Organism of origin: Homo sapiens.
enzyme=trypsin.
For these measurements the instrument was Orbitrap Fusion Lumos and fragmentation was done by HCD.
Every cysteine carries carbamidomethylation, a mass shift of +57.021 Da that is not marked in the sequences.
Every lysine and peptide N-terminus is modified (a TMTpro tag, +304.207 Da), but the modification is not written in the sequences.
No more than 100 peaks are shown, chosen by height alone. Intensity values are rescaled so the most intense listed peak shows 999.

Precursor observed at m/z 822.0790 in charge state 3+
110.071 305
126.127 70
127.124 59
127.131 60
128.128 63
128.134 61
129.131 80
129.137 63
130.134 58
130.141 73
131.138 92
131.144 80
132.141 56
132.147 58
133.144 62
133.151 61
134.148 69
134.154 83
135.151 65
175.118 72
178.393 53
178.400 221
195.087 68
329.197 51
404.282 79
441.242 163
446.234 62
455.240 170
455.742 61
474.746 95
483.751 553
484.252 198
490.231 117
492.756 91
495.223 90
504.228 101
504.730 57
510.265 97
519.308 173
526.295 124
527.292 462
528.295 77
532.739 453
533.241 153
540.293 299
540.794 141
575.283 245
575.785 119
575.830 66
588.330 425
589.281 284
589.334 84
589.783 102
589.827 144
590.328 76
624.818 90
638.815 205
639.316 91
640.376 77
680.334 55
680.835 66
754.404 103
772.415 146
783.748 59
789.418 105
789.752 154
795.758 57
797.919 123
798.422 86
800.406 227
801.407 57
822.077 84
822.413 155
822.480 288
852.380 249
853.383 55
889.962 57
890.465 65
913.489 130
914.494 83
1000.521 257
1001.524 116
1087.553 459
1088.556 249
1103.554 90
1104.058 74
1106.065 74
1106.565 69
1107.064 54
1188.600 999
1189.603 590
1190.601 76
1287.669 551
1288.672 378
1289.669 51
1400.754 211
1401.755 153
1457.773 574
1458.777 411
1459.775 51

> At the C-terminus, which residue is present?
R, arginine.

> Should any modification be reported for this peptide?
Modified: yes (phosphorylation on S3).

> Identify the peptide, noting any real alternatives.
  VDS[Phospho]PSHGLVTSSLCIPSPAR: 99%

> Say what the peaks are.
mz,ion
1188.600,y11
1189.603,y11 iso1
1457.773,y14
483.751,b7-H3PO4++
1287.669,y12
527.292,y5
1087.553,y10
532.739,b7++
588.330,b3-H3PO4
1458.777,y14 iso1
1288.672,y12 iso1
110.071,imm(H)
540.293,b8-H3PO4++
589.281,b8++
1000.521,y9
1088.556,y10 iso1
852.380,b5-H2O
800.406,y7
1400.754,y13
638.815,b9++
484.252,b7-H3PO4++ iso1
519.308,b2
455.240,b6-H3PO4++
822.413,p+++ iso1
789.752,p-H3PO4+++ iso1
1401.755,y13 iso1
533.241,b7++ iso1
772.415,b5-H3PO4
589.827,b9-H3PO4++
540.794,b8-H3PO4++ iso1
913.489,y8
797.919,y15++
1001.524,y9 iso1
789.418,p-H3PO4+++
589.783,b8++ iso1
504.228,b6++
510.265,y5-NH3
131.138,tag reporter
639.316,b9++ iso1
495.223,b6-H2O++
798.422,y15++ iso1
822.077,p+++
589.334,b3-H3PO4 iso1
914.494,y8 iso1
134.154,tag reporter
129.131,tag reporter
131.144,tag reporter
404.282,b1
528.295,y5 iso1
640.376,y6
1190.601,y11 iso2
590.328,b9-H3PO4++ iso1
130.141,tag reporter
175.118,y1
126.127,tag reporter
134.148,tag reporter
195.087,internal HG
680.835,b10-H2O++ iso1
135.151,tag reporter
890.465,y17++ iso1
129.137,tag reporter
128.128,tag reporter
133.144,tag reporter
455.742,b6-H3PO4++ iso1
128.134,tag reporter
133.151,tag reporter
127.131,tag reporter
127.124,tag reporter
132.147,tag reporter
130.134,tag reporter
801.407,y7 iso1
504.730,b6++ iso1
889.962,y17++
132.141,tag reporter
680.334,b10-H2O++
853.383,b5-H2O iso1
1289.669,y12 iso2
1459.775,y14 iso2

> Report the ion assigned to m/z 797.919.
The ion y15++ accounts for m/z 797.919: the last 15 residues (HGLVTSSLCIPSPAR), charge 2+.